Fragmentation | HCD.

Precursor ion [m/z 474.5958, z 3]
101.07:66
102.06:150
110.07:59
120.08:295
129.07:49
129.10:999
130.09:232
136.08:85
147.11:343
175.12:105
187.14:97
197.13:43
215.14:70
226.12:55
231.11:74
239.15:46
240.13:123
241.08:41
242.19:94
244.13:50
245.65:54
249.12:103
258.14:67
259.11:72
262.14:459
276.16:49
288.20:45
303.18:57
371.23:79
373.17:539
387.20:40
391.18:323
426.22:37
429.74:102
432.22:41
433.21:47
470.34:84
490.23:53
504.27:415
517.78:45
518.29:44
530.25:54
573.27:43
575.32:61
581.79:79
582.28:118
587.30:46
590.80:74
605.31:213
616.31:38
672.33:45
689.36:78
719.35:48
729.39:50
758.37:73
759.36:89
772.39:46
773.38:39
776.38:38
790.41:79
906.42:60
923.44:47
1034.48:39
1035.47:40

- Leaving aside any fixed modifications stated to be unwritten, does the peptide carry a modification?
  The answer is no.

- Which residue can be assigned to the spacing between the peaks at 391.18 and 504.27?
  The match is leucine or isoleucine (L/I): gap 113.09, residue mass 113.08.

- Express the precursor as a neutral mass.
  That works out to 1420.766 Da: (m/z − 1.00728) × 3.

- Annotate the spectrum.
  102.06	imm(E)
120.08	imm(F)
129.10	y1-H2O
130.09	y1-NH3
147.11	y1
187.14	TL-CO internal
197.13	TL-H2O internal
215.14	TL internal
240.13	KE-H2O internal
242.19	b2
244.13	y2-H2O
258.14	KE internal
262.14	y2
371.23	LKE internal
373.17	y3-H2O
391.18	y3
504.27	y4
581.79	y10-H2O++
582.28	y10-NH3++
587.30	y5-H2O
590.80	y10++
605.31	y5
719.35	y6
758.37	y7-H2O
759.36	y7-NH3
776.38	y7
906.42	y8-NH3
923.44	y8
1034.48	y9-H2O
1035.47	y9-NH3

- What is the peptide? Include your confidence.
  * KLKEFGNTLEDK (fairly high)

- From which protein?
  Apolipoprotein C-I (APOC1, P02654), residues 36 to 47.